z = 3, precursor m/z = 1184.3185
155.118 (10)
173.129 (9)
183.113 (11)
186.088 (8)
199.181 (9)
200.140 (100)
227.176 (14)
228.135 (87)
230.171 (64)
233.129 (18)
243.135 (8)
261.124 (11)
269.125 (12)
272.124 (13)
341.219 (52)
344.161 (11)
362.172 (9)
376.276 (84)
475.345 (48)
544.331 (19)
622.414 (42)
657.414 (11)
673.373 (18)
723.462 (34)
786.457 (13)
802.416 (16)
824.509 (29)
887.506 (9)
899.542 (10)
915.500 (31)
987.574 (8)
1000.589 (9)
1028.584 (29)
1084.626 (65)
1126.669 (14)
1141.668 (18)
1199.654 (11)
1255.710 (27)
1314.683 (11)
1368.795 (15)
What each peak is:
- y1 +K[+229.1629], 376.276
- y2 +V, 475.345
- y3 +F, 622.414
- y4 +T, 723.462
- y5 +T, 824.509
- y6 +Y, 987.574
- y7 +P, 1084.626
- y8 +D, 1199.654
- y9 +D, 1314.683
- b2 +NI, 228.135
- b3 +I, 341.219
- b8, 1126.669
- b9 +E, 1255.710
- b10 +I, 1368.795
- a2, 200.140
- int. GQ, 186.088
- int. II-CO, 199.181
- int. II, 227.176
- int. PY-CO, 233.129
- int. LE, 243.135
- int. PY, 261.124
- int. VGD, 272.124
- int. PYT-H2O, 344.161
- int. PYT, 362.172
- int. EGK[+229.1629], 544.331
- int. GK[+229.1629]EI, 657.414
- int. EEGK[+229.1629], 673.373
- whole tag, 230.171
Call: NIILEEGK[+229.1629]EILVGDVGQTVDDPYTTFVK[+229.1629], probability 0.99
Error: +3.2 ppm; Explained intensity: 83%; Bonds covered: 14 of 27; From protein: Cofilin-1 (Cfl1, P18760); Location: 46-73; Taxon: Mus musculus

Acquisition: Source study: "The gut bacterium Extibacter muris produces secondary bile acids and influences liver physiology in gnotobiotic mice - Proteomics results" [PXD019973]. Species of origin: Mus musculus. Sample conditions: material: liver. Proteolysis: trypsin. Instrument used: Q Exactive HF.